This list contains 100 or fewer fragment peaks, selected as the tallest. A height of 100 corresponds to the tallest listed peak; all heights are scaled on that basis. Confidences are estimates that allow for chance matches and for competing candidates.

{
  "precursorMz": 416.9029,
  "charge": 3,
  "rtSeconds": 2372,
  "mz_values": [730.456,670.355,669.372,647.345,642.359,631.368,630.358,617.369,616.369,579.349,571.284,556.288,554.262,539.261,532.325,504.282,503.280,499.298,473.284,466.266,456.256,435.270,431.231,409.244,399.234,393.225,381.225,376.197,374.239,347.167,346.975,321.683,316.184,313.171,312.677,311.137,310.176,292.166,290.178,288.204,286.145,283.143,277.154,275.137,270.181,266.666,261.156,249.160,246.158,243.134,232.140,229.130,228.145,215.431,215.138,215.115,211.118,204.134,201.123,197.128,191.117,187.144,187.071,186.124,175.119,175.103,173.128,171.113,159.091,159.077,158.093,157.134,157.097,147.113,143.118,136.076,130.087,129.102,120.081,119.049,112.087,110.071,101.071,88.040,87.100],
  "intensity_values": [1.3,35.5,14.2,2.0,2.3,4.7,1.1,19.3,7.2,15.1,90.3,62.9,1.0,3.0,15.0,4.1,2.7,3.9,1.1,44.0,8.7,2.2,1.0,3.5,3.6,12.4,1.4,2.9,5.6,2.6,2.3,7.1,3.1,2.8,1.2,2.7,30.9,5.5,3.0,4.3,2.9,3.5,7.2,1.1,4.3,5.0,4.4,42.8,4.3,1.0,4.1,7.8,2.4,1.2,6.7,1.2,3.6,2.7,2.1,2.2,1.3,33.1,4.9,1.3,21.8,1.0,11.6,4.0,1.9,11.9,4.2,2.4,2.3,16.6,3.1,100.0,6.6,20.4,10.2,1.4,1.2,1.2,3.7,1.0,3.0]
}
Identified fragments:
y1 +K: 147.113
y2 +Y: 310.176
y3 +V: 409.244
y4 +G: 466.266
y5 +I: 579.349
y5(2+): 290.178
y10(3+): 393.225
b2 +AR: 228.145
b4 +LD: 456.256
b5 +D: 571.284
b5(2+): 286.145
b6 +V: 670.355
y1-H2O: 129.102
y1-NH3: 130.087
y2-H2O: 292.166
b2-NH3: 211.118
b5-NH3: 554.262
a6: 642.359
int. IG-CO: 143.118
int. GV: 157.097
int. IG: 171.113
int. VIG: 270.181
Imm-D: 88.040
Imm-R-NH3: 112.087
Imm-Y: 136.076
Peptide matches:
  ARLDDVIGVYK 99%
Mods: none; Elemental formula: C56H93N15O17; Theoretical neutral mass: 1247.6874 Da; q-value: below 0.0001; Measured neutral mass: 1247.687 Da; Residues the ladder does not order: L3-D4
Likely also present: TLLELGGK, 2+, precursor 415.75. Ions: y2 204.134, b2 215.138, y3 261.156, y4 374.239, y5 503.280, y6 616.369

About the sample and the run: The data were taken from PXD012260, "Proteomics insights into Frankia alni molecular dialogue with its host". The sample was prepared from Frankia alni ACN14a. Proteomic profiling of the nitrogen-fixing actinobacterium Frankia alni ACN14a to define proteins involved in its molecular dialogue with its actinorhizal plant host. Experimental condition: strain: ACN14a. Peptides were generated by digestion with trypsin. These spectra were measured on Q Exactive.